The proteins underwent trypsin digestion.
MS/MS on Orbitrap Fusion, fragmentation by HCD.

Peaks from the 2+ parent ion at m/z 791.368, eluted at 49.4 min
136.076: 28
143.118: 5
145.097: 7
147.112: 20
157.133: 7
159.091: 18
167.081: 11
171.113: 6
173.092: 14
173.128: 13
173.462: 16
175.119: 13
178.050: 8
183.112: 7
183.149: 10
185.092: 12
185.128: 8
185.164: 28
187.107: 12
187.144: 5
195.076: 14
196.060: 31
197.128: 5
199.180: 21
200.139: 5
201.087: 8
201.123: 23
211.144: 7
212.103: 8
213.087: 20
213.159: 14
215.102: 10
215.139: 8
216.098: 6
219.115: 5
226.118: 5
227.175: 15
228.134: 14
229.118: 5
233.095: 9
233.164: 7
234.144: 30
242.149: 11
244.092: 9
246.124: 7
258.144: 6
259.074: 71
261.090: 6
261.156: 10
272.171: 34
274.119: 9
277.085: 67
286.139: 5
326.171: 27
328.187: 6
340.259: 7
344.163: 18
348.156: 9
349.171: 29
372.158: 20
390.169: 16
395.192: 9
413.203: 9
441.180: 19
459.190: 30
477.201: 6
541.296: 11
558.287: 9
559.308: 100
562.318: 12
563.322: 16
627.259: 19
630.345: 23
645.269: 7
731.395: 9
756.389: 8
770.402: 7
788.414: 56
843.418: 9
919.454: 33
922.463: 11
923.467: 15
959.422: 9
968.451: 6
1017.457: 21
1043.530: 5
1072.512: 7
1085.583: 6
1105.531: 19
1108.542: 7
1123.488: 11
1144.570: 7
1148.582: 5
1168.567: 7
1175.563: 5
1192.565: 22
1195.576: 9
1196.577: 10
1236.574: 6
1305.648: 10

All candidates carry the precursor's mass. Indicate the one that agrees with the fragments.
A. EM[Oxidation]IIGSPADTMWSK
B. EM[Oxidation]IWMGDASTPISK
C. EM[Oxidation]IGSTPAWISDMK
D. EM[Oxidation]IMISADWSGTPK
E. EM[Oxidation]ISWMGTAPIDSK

Pick E, EM[Oxidation]ISWMGTAPIDSK. Tally of matched b and y ions: 6 for A, 6 for B, 5 for C, 5 for D and 14 for E.

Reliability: confident
What each peak is: 145.097 = internal TA-CO | 147.112 = y_1+ | 159.091 = W immonium | 173.092 = internal TA | 173.128 = internal IS-CO | 183.112 = internal IS-H2O | 183.149 = internal PI-CO | 201.123 = internal IS | 211.144 = internal PI | 213.087 = b_2-CH4SO+ | 229.118 = internal ID | 234.144 = y_2+ | 246.124 = internal SW-CO | 259.074 = b_2-H2O+ | 274.119 = internal SW | 277.085 = b_2+ | 326.171 = b_3-CH4SO+ | 348.156 = internal M[Oxidation]IS | 349.171 = y_3+ | 372.158 = b_3-H2O+ | 390.169 = b_3+ | 413.203 = b_4-CH4SO+ | 459.190 = b_4-H2O+ | 477.201 = b_4+ | 541.296 = y_5-H2O+ | 559.308 = y_5+ | 630.345 = y_6+ | 645.269 = b_5-H2O+ | 731.395 = y_7+ | 770.402 = y_8-H2O+ | 788.414 = y_8+ | 919.454 = y_9+ | 959.422 = b_9-CH4SO+ | 1105.531 = y_10+ | 1192.565 = y_11+ | 1305.648 = y_12+